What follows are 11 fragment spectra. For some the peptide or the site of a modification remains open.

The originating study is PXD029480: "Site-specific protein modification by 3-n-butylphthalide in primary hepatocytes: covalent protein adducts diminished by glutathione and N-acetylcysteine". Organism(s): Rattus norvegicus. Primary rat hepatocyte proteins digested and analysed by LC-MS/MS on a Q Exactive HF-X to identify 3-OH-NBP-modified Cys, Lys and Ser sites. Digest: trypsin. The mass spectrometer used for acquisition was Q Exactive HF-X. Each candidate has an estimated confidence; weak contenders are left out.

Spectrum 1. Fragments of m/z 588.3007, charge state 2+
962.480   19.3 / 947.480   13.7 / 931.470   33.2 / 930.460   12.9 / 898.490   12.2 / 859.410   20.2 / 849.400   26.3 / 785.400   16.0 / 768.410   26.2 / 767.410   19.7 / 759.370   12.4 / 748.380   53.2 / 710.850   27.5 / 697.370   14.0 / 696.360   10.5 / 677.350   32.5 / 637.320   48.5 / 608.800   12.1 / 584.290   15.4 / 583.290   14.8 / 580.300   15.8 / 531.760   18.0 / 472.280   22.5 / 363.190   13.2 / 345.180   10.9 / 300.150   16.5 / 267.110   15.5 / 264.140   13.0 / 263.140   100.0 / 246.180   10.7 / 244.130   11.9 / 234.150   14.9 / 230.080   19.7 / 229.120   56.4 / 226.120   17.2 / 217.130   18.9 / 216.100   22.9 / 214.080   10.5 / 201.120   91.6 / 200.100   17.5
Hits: {"DLAQAGSAVESK": "75%"}
Precursor neutral mass: 1174.587 Da
Marked peaks:
a2 201.12
b2 229.12
y8 748.38
y7 677.35
int(AGS) 216.10
y9-NH3 859.41
b3 300.15
y10 947.48
y3 363.19
y10-NH3 930.46
y3-H2O 345.18

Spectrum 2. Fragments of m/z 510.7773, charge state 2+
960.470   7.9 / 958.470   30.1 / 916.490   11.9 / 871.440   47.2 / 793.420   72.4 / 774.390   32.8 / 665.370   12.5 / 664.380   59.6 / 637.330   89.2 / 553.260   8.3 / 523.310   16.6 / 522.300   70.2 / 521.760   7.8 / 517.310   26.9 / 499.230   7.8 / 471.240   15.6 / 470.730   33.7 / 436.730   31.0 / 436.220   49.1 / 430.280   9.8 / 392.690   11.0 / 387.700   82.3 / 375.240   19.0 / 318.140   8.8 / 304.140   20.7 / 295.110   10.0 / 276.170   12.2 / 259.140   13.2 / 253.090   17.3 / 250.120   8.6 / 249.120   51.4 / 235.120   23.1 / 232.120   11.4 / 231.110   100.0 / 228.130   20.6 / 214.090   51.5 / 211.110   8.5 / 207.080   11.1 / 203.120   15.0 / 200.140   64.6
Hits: {"NLEFSAALR": "99%"}
Monoisotopic mass: 1019.5400 Da
Matched intensity: 20%
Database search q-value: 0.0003
Precursor neutral mass: 1019.540 Da
Peptide ends: one end was not made by the enzyme
Marked peaks:
y7 793.42
a2 200.14
y6 664.38
y5 517.31
y4 430.28
b2-NH3 211.11

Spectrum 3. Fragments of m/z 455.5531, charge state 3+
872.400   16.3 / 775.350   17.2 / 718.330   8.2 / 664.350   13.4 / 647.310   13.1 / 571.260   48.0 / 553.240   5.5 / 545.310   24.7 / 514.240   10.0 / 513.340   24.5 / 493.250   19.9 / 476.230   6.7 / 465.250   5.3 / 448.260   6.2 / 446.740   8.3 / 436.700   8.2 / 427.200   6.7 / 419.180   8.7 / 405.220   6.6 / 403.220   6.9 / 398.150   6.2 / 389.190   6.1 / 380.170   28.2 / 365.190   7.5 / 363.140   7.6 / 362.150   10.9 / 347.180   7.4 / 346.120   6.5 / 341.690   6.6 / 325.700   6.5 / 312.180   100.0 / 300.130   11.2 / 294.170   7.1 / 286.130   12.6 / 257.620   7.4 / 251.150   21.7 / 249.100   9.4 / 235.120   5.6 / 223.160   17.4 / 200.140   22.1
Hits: {"NQHLPGFGSDHR": "99%"}
Monoisotopic mass: 1363.6381 Da
Matched intensity: 61%
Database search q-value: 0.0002
Precursor neutral mass: 1363.637 Da
Peptide ends: one end was not made by the enzyme
Marked peaks:
y2 312.18
y5 571.26
b3 380.17
int(HL) 251.15
b4 493.25
y7 775.35
y8 872.40
y5++ 286.13
b3-H2O 362.15
y4 514.24
y6 718.33
y8++ 436.70
b3-NH3 363.14
y4++ 257.62
y2-H2O 294.17
b4-NH3 476.23
y3 427.20
b7-NH3++ 389.19
y5-H2O 553.24

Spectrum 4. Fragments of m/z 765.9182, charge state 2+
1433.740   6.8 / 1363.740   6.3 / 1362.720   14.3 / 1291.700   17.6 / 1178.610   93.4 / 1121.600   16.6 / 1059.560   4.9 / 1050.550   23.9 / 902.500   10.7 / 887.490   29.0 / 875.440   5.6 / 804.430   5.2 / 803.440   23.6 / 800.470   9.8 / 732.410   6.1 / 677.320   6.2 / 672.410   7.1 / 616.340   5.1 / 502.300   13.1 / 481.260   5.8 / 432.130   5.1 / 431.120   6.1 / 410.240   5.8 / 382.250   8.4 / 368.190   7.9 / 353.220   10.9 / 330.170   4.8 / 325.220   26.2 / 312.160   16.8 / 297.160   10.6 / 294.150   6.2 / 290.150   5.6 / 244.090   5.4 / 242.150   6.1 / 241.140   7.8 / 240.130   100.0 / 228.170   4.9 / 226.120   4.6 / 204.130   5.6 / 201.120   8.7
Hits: {"PAAIGAYSQAVLVDR": "99%"}
Monoisotopic mass: 1529.8202 Da
Matched intensity: 62%
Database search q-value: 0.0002
Precursor neutral mass: 1529.822 Da
Peptide ends: one end was not made by the enzyme
Marked peaks:
b3 240.13
y11 1178.61
y8 887.49
y9 1050.55
y12 1291.70
y10 1121.60
y13 1362.72
y4 502.30
b4 353.22
y7 800.47
y6 672.41
int(AIG) 242.15
b5 410.24
y2 290.15

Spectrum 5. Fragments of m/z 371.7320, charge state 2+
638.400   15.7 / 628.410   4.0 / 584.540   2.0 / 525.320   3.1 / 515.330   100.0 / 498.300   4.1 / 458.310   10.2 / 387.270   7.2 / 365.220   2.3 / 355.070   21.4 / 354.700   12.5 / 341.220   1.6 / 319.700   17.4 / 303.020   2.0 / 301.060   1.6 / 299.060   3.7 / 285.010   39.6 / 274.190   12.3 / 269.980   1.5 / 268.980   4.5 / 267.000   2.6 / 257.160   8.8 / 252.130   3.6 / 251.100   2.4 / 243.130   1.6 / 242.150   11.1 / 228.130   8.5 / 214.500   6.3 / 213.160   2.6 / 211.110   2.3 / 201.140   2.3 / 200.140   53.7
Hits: {"NLGALVR": "99%"}
Monoisotopic mass: 741.4497 Da
Matched intensity: 61%
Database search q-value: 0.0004
Precursor neutral mass: 741.449 Da
Peptide ends: one end was not made by the enzyme
Marked peaks:
y5 515.33
a2 200.14
y2 274.19
int(LGA) 242.15
y4 458.31
a3 257.16
b2 228.13
y3 387.27
y5-NH3 498.30
y6 628.41
int(LV) 213.16
b2-NH3 211.11
int(GALV) 341.22

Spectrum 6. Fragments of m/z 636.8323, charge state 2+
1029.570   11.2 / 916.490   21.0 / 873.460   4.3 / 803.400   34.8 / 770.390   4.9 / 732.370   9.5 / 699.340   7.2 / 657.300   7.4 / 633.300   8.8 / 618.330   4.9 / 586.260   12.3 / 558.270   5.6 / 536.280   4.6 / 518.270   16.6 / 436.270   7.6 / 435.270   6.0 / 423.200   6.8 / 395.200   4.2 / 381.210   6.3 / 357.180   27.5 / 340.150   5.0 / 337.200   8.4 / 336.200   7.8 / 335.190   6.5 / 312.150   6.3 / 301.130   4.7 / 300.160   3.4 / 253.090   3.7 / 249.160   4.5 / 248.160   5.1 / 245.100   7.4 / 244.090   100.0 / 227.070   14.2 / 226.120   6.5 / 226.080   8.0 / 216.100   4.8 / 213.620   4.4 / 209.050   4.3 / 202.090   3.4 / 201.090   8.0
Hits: {"DQLIAVDHYAK": "99%"}
Monoisotopic mass: 1271.6510 Da
Matched intensity: 66%
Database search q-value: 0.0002
Precursor neutral mass: 1271.650 Da
Peptide ends: one end was not made by the enzyme
Marked peaks:
b2 244.09
y7 803.40
b3 357.18
y8 916.49
y4 518.27
b2-NH3 227.07
y9 1029.57
y6 732.37
y5 633.30
b2-H2O 226.08
int(AVDH) 423.20
y3 381.21
b3-NH3 340.15
a2 216.10
int(HY) 301.13
int(DH) 253.09

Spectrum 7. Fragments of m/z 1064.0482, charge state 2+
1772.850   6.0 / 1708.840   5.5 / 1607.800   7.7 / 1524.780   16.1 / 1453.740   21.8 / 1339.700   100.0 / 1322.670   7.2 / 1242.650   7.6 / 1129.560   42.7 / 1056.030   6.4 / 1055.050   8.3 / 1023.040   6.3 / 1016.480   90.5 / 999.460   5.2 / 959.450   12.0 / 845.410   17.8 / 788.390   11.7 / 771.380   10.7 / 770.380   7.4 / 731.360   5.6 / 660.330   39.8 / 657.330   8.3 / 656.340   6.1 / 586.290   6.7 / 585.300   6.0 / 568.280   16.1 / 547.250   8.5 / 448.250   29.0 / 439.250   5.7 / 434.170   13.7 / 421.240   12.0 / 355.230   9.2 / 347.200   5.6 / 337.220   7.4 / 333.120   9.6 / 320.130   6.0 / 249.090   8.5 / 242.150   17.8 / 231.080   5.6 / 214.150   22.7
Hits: {"QILTM(+15.99)ANPIIGNGGAPDTTAR": "99%"}
Monoisotopic mass: 2126.0790 Da
Matched intensity: 87%
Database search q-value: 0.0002
Precursor neutral mass: 2126.082 Da
Peptide ends: one end was not made by the enzyme
Marked peaks:
b13 1339.70
y11 1016.48
y12 1129.56
y6 660.33
y4 448.25
y15 1453.74
b2 242.15
y9 845.41
y16 1524.78
int(TM(+15.99)AN) 434.17
y10 959.45
b7 788.39
b7-NH3 771.38
int(M(+15.99)AN) 333.12
b3 355.23
int(TM(+15.99)) 249.09
b6-NH3 657.33
p-H2O++ 1055.05
y17-CH4SO 1607.80
y13 1242.65
b3-H2O 337.22
b7-H2O 770.38
b13-NH3 1322.67
b5-NH3 586.29
b6-H2O 656.34
b5-H2O 585.30
y18 1772.85
b4-NH3 439.25
y3 347.20
int(TM(+15.99)-H2O) 231.08
y7 731.36
y11-NH3 999.46

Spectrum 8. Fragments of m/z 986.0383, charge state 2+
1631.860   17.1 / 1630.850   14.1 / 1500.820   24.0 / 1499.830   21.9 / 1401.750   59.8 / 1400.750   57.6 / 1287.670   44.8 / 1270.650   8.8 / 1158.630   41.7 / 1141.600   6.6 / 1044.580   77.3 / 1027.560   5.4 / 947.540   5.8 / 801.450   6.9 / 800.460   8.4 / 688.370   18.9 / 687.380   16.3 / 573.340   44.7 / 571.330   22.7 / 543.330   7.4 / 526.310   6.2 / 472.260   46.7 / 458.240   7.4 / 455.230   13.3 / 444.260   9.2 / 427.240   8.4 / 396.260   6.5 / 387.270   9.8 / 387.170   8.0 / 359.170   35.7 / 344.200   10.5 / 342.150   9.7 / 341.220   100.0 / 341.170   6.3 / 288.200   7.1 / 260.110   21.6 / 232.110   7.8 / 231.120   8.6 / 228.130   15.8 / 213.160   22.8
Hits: {"LVQMVIENPFLNGEVIR": "99%"}
Monoisotopic mass: 1970.0659 Da
Matched intensity: 81%
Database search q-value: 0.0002
Precursor neutral mass: 1970.062 Da
Peptide ends: one end was not made by the enzyme
Marked peaks:
b3 341.22
y9 1044.58
y12 13C 1401.75
y12 1400.75
b4 472.26
y11 1287.67
y5 573.34
y10 1158.63
int(NPF) 359.17
b2 213.16
b5 571.33
y13 1499.83
y14 13C 1631.86
y6 687.38
y14 1630.85
b4-NH3 455.23
int(MVI) 344.20
y3 387.27
y11-NH3 1270.65
y7 800.46
a5 543.33
y2 288.20
y10-NH3 1141.60
y8 947.54
y9-NH3 1027.56

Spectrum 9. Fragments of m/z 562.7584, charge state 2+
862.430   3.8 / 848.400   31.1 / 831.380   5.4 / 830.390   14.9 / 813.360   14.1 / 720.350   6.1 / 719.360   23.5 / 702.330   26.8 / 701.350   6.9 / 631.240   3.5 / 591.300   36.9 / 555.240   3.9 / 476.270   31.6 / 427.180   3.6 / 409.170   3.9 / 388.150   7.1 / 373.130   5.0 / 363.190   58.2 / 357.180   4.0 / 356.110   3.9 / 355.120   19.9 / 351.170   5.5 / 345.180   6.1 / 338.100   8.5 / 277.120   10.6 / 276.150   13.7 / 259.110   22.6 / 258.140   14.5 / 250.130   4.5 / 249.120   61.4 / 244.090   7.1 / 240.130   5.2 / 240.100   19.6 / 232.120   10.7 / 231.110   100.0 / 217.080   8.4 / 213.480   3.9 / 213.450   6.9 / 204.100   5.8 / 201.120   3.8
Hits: {"EFEQDLSEK": "99%"}
Monoisotopic mass: 1123.5033 Da
Matched intensity: 61%
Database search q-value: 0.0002
Precursor neutral mass: 1123.502 Da
Peptide ends: one end was not made by the enzyme
Marked peaks:
a2 249.12
y3 363.19
y5 591.30
y4 476.27
y7 848.40
y6-NH3 702.33
y6 719.36
b2-H2O 259.11
y7-H2O 830.39
y2-H2O 258.14
y2 276.15
b2 277.12
b3-H2O 388.15
y6-H2O 701.35
y3-H2O 345.18
y6-H2O++ 351.17
y7-NH3 831.38
int(QDL) 357.18
b5-H2O 631.24

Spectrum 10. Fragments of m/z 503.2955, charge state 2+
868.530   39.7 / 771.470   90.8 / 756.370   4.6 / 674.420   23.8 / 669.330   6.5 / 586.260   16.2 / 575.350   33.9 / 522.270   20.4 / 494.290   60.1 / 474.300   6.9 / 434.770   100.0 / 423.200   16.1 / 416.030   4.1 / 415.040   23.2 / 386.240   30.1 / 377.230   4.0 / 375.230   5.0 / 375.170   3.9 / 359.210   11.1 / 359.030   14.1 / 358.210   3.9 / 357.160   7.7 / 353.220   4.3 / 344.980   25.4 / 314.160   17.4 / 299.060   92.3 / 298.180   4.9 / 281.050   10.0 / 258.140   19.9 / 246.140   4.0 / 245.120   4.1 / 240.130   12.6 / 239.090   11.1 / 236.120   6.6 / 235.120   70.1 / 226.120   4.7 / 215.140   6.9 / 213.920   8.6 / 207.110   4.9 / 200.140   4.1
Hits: {"HPPVTVISR": "99%"}
Monoisotopic mass: 1004.5767 Da
Matched intensity: 58%
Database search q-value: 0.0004
Precursor neutral mass: 1004.576 Da
Peptide ends: one end was not made by the enzyme
Marked peaks:
y8++ 434.77
y7 771.47
b2 235.12
p-H2O++ 494.29
y8 868.53
y5 575.35
y7++ 386.24
y6 674.42
b3-H2O 314.16
y4 474.30
y3 375.23
y2-NH3 245.12
y7-H2O++ 377.23
y3-NH3 358.21

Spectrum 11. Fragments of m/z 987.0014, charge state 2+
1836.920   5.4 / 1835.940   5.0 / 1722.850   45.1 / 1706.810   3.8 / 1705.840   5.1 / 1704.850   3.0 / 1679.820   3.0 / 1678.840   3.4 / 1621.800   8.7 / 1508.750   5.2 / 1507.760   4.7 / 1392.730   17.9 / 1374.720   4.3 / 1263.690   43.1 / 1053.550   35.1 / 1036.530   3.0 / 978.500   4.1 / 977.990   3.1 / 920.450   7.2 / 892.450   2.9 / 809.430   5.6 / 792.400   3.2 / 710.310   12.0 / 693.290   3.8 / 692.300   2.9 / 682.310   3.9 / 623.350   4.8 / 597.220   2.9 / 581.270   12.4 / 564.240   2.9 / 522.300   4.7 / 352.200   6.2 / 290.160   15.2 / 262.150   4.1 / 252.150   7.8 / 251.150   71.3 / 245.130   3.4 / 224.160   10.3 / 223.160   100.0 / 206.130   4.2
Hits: {"HITNDEPIPFWTFLSR": "99%"}
Monoisotopic mass: 1971.9843 Da
Matched intensity: 67%
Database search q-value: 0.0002
Precursor neutral mass: 1971.988 Da
Peptide ends: one end was not made by the enzyme
Marked peaks:
b2 251.15
y14 1722.85
y10 1263.69
y8 1053.55
y11 1392.73
b5 581.27
b6 710.31
y13 1621.80
b8 920.45
b3 352.20
y6 809.43
y14-H2O 13C 1705.84
y15 1835.94
y5 623.35
y4 522.30
y12 1507.76
y11-H2O 1374.72
y2 262.15
p-H2O++ 13C 978.50
b6-NH3 693.29
int(PF) 245.13
y6-NH3 792.40
p-H2O++ 977.99
y8-NH3 1036.53
y14-H2O 1704.85
b6-H2O 692.30
a8 892.45
b5-NH3 564.24